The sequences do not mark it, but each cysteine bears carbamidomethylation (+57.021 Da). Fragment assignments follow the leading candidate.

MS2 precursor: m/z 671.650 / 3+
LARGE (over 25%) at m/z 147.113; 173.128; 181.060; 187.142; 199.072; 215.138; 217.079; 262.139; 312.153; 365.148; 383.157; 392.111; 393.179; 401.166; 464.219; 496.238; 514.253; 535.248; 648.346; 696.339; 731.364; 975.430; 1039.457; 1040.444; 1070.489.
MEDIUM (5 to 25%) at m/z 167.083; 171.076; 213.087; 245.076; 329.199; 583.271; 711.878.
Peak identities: y1 +K (147.113); y2 +D (262.139); y3 +M (393.179); y4 +A (464.219); y5 +A (535.248); y6 +L (648.346); y9 +DEM[+15.9949] (1039.457); b2 +ES (217.079); b2-H2O (199.072); b4-H2O (401.166); b5-H2O (514.253); int TI-CO (187.142); int TI (215.138); int DE (245.076); int DEM[+15.9949] (392.111)
Proposed peptides:
  ESTTIESLIDEM[+15.9949]LAAMDK, 90%
Modified residues: oxidation on M12; Calculated mass: 2011.9330 Da; Explained intensity: 53%; Bond coverage: 8 of 17; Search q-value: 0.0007; Source protein: Endolytic murein transglycosylase (mltG, Q8CYJ8); Order taken from the database: E1-S2, T3-I9, D10-M12

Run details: The sample originates from Streptococcus pneumoniae TIGR4. Recorded for this sample: strain: TIGR4; material: purified 70S ribosome; genotype: wild type; extract: in-gel trypsin digest, three gel slices. The protease used was trypsin. The data come from Q Exactive HF.